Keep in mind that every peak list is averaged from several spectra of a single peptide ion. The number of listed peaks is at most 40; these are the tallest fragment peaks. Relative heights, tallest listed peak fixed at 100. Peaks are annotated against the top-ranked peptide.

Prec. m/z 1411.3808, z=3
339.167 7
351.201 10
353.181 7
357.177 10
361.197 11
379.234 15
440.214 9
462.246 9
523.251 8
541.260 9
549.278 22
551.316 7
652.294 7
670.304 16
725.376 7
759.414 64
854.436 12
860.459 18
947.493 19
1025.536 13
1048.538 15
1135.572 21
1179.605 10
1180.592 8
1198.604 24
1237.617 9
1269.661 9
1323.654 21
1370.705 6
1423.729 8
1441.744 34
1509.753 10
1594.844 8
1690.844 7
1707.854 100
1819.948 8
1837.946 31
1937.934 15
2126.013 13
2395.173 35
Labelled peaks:
361.197	y2 +WR
462.246	y3 +T
549.278	y4 +S
759.414	y6 +PI
860.459	y7 +T
947.493	y8 +S
1048.538	y9 +T
1135.572	y10 +S
1323.654	y12 +ST
1509.753	y14 +VS
1707.854	y16 +PT
854.436	y16^2+
1937.934	y18 +TE
2126.013	y20 +ST
2395.173	y23 +PTA
1269.661	b12
1370.705	b13 +T
1441.744	b14 +A
1837.946	b18
1198.604	b24^2+
1690.844	y16-NH3
1423.729	b14-H2O
1819.948	b18-H2O
357.177	internal PTAS
440.214	internal LPNN(deam)
Possible identities:
1) MLPNN(deam)KPTATTVTAPVTVPTASTTEPTVSSTSTSTPISTWR 0.45
2) MLPN(deam)NKPTATTVTAPVTVPTASTTEPTVSSTSTSTPISTWR 0.40
Localization is not certain.

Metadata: The analysed material came from Escherichia coli. Fragmentation: HCD.